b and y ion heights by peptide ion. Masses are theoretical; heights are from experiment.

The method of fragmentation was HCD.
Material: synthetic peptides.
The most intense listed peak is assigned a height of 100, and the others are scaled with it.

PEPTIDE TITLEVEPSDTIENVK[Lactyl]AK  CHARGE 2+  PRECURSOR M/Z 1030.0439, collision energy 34
147.113 3 y1
215.139 63 b2
218.150 6 y2
316.187 37 b3
418.266 30 y3
429.271 7 b4
517.334 10 y4
545.293 2 y9++
558.313 13 b5
631.377 19 y5
637.335 6 y11++
657.382 4 b6
760.420 21 y6
873.504 6 y7
974.552 12 y8
1085.536 2 b10
1089.579 6 y9
1176.611 5 y10
1186.584 2 b11
1273.663 100 y11
1402.706 25 y12
1501.774 16 y13
1630.817 6 y14
1743.901 1 y15
1844.949 1 y16

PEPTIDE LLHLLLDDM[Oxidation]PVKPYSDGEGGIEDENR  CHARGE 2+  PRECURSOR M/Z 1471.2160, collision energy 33
175.119 21 y1
364.234 100 b3
418.204 28 y3
477.318 65 b4
590.402 69 b5
1075.465 41 y10
1537.640 39 y14

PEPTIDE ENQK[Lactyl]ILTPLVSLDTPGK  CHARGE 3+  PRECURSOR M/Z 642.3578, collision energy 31
147.113 35 y1
204.134 60 y2
244.093 31 b2
286.637 11 b4++
301.187 100 y3
399.721 9 b6++
402.235 34 y4
513.795 34 y10++
517.262 33 y5
555.314 2 b9++
564.319 3 y11++
572.267 94 b4
630.346 31 y6
685.352 24 b5
704.906 4 b12++
717.378 92 y7
798.436 27 b6
816.446 66 y8
899.483 20 b7
929.530 17 y9
1026.583 45 y10
1109.620 3 b9
1127.631 4 y11

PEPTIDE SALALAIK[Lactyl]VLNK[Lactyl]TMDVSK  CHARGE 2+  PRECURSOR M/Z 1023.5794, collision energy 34
147.113 22 y1
159.076 21 b2
234.145 49 y2
272.160 100 b3
333.213 19 y3
343.198 87 b4
448.240 30 y4
456.282 38 b5
527.319 70 b6
579.281 27 y5
640.403 14 b7
680.328 44 y6
840.519 17 b8
880.444 25 y7
939.587 6 b9
994.487 46 y8
1052.671 2 b10
1107.571 52 y9
1206.640 42 y10
1366.830 3 b12
1406.756 38 y11
1519.840 21 y12
1590.877 19 y13
1703.961 6 y14

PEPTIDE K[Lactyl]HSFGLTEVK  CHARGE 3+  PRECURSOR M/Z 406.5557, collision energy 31
147.113 100 y1
188.116 1 y3++
238.639 11 y4++
246.181 48 y2
315.156 6 b5++
338.182 37 b2
371.698 2 b6++
375.224 14 y3
422.222 9 b7++
425.214 17 b3
476.271 86 y4
572.283 9 b4
589.356 16 y5
629.304 66 b5
646.377 7 y6
742.388 8 b6
793.445 1 y7
843.436 1 b7

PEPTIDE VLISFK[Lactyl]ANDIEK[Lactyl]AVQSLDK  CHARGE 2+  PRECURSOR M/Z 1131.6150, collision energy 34
147.113 12 y1
213.160 100 b2
262.140 28 y2
326.244 15 b3
375.224 12 y3
413.276 18 b4
462.256 55 y4
560.344 6 b5
587.329 7 b10++
590.314 56 y5
689.383 57 y6
716.370 2 y12++
760.420 55 y7
831.497 2 b7
851.947 2 y14++
925.481 2 y15++
960.536 49 y8
1060.567 4 b9
1089.579 52 y9
1202.663 28 y10
1317.690 25 y11
1431.733 50 y12
1502.770 86 y13
1702.886 32 y14
1849.954 9 y15
1936.986 11 y16